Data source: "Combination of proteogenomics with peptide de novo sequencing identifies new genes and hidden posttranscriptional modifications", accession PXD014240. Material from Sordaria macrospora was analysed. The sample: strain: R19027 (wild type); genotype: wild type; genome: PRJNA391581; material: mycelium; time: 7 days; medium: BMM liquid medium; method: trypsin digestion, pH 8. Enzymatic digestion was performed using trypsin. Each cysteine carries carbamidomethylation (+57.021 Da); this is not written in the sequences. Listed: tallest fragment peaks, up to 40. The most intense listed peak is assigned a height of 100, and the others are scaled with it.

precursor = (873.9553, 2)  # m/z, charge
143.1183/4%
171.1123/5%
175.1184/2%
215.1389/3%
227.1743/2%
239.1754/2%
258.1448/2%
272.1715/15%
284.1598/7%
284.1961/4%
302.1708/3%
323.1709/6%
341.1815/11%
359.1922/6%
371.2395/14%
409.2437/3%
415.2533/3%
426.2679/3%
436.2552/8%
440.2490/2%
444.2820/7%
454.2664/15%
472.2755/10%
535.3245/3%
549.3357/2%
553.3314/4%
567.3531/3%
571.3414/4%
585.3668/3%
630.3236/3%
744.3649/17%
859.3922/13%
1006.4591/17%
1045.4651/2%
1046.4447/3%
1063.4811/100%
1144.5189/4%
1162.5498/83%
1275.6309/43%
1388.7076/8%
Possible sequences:
1. GISTLIVGFDNGSDVPR [near certain, 99%]
Modifications: none
Mass error: +0.7 ppm
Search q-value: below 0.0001
Measured neutral mass: 1745.896 Da
Residues whose order the peaks leave open: G1-I2, G12-D14
Annotated peaks: y1 +R = 175.12, y2 +P = 272.17, y3 +V = 371.24, y6 +GSD = 630.32, y7 +N = 744.36, y8 +D = 859.39, y9 +F = 1006.46, y10 +G = 1063.48, y11 +V = 1162.55, y12 +I = 1275.63, y13 +L = 1388.71, b2 +GI = 171.11, b3 +S = 258.14, b4 +T = 359.19, b5 +L = 472.28, b6 +I = 585.37, y10-H2O = 1045.47, y10-NH3 = 1046.44, b4-H2O = 341.18, b5-H2O = 454.27, b6-H2O = 567.35, a2 = 143.12, a5 = 444.28, int(TL) = 215.14, int(LI) = 227.17, int(IST-H2O) = 284.16, int(IST) = 302.17, int(ISTL) = 415.25